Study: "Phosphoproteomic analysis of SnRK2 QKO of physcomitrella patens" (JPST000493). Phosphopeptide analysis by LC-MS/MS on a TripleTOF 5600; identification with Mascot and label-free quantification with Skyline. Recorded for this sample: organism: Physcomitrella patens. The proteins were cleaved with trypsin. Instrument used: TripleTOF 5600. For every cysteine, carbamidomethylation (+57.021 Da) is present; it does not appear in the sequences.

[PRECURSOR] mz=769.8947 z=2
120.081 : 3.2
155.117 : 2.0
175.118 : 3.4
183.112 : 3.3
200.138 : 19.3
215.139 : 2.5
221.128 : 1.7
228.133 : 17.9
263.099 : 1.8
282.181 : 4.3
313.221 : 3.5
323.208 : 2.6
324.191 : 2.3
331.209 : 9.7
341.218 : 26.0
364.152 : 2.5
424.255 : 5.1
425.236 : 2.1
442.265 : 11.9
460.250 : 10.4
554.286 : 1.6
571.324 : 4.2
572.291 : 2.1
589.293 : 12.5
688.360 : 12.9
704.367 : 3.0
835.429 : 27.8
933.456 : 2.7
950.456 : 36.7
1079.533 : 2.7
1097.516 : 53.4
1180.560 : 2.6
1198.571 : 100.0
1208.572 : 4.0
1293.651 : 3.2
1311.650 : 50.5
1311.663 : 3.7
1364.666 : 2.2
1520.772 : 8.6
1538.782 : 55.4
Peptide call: NLLTFDFVEEGVR, secure
Theoretical neutral mass: 1537.7777 Da | Bonds covered: 10 of 12 | Measured neutral mass: 1537.775 Da | Order not shown by the fragments: N1-L2, G11-V12
Assignments:
120.081 : 3.2 F immonium
155.117 : 2.0 ?
175.118 : 3.4 y1
183.112 : 3.3 ?
200.138 : 19.3 a2
215.139 : 2.5 int LT
221.128 : 1.7 ?
228.133 : 17.9 b2
263.099 : 1.8 ?
282.181 : 4.3 ?
313.221 : 3.5 a3
323.208 : 2.6 b3-H2O
324.191 : 2.3 b3-NH3
331.209 : 9.7 y3
341.218 : 26.0 b3
364.152 : 2.5 int TFD
424.255 : 5.1 b4-H2O
425.236 : 2.1 b4-NH3
442.265 : 11.9 b4
460.250 : 10.4 y4
554.286 : 1.6 ?
571.324 : 4.2 b5-H2O
572.291 : 2.1 ?
589.293 : 12.5 y5
688.360 : 12.9 y6
704.367 : 3.0 b6
835.429 : 27.8 y7
933.456 : 2.7 ?
950.456 : 36.7 y8
1079.533 : 2.7 b9
1097.516 : 53.4 y9
1180.560 : 2.6 y10-H2O
1198.571 : 100.0 y10
1208.572 : 4.0 b10
1293.651 : 3.2 y11-H2O
1311.650 : 50.5 ?
1311.663 : 3.7 y11
1364.666 : 2.2 b12
1520.772 : 8.6 ?
1538.782 : 55.4 parent